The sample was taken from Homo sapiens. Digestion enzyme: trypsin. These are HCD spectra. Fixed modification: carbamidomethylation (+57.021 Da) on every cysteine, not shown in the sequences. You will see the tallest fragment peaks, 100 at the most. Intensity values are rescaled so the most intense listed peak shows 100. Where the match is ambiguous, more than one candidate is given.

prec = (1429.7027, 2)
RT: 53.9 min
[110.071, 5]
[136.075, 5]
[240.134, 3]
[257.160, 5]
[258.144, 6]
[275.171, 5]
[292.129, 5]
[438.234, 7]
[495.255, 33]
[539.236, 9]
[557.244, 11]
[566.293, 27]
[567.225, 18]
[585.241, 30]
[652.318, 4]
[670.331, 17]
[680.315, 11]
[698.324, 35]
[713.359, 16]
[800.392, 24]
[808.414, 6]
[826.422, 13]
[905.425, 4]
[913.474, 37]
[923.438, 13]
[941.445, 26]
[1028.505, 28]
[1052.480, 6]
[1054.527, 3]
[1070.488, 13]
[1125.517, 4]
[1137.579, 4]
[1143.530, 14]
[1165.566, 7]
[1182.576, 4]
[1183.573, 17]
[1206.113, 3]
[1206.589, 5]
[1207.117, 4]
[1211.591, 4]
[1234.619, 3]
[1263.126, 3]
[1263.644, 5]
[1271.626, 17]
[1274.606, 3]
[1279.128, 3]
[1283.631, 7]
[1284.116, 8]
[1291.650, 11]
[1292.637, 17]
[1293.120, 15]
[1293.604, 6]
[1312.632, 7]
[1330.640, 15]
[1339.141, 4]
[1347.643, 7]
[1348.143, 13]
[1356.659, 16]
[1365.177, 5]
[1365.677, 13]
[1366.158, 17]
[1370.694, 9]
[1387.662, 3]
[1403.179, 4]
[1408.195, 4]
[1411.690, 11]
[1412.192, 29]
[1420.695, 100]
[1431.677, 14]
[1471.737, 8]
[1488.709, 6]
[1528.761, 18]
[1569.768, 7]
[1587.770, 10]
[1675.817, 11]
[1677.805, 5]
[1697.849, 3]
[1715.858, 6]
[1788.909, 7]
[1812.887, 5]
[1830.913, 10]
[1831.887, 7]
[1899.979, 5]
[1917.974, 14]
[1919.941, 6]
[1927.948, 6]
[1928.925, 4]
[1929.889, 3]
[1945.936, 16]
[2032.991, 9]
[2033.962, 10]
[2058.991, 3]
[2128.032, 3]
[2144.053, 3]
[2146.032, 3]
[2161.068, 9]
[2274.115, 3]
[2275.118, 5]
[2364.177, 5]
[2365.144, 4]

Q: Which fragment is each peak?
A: 110.071 (immonium H) | 136.075 (immonium Y) | 257.160 (y2-H2O) | 258.144 (y2-NH3) | 275.171 (y2) | 292.129 (internal YQ) | 438.234 (y3) | 495.255 (y4) | 557.244 (a6) | 566.293 (y5) | 567.225 (b6-H2O) | 585.241 (b6) | 670.331 (a7) | 680.315 (b7-H2O) | 698.324 (b7) | 713.359 (y6) | 800.392 (y7) | 808.414 (b8-H2O) | 826.422 (b8) | 913.474 (y8) | 923.438 (b9-H2O) | 941.445 (b9) | 1028.505 (y9) | 1052.480 (b10-H2O) | 1070.488 (b10) | 1125.517 (y10-H2O) | 1137.579 (y20²⁺) | 1143.530 (y10) | 1165.566 (b11-H2O) | 1182.576 (b22²⁺) | 1183.573 (b11) | 1206.113 (y21²⁺) | 1234.619 (y22²⁺) | 1263.126 (y23²⁺) | 1271.626 (y11) | 1284.116 (b24-NH3²⁺) | 1291.650 (y24²⁺) | 1312.632 (b12-H2O) | 1330.640 (b12) | 1347.643 (b25-H2O²⁺) | 1348.143 (b25-NH3²⁺) | 1356.659 (b25²⁺) | 1365.177 (y25²⁺) | 1365.677 (y25²⁺+i) | 1370.694 (y12) | 1387.662 (b13) | 1420.695 (p-H2O²⁺) | 1471.737 (y13) | 1488.709 (b14) | 1528.761 (y14) | 1569.768 (b15-H2O) | 1587.770 (b15) | 1675.817 (y15) | 1697.849 (b16-H2O) | 1715.858 (b16) | 1788.909 (y16) | 1812.887 (b17-H2O) | 1830.913 (b17) | 1917.974 (y17) | 1945.936 (b18) | 2032.991 (y18) | 2058.991 (b19) | 2128.032 (b20-H2O) | 2144.053 (y19-NH3) | 2146.032 (b20) | 2161.068 (y19) | 2275.118 (b21-H2O)

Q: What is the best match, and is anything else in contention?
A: EFGGGHIKDELFGTVKDDLSFAGYQK
Match probability: 99%

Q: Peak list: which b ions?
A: b6, b7, b8, b9, b10, b11, b12, b13, b14, b15, b16, b17, b18, b19, b20, b22 and b25.

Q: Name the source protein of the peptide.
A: Twinfilin-2 (TWF2, Q6IBS0), residues 111 to 136.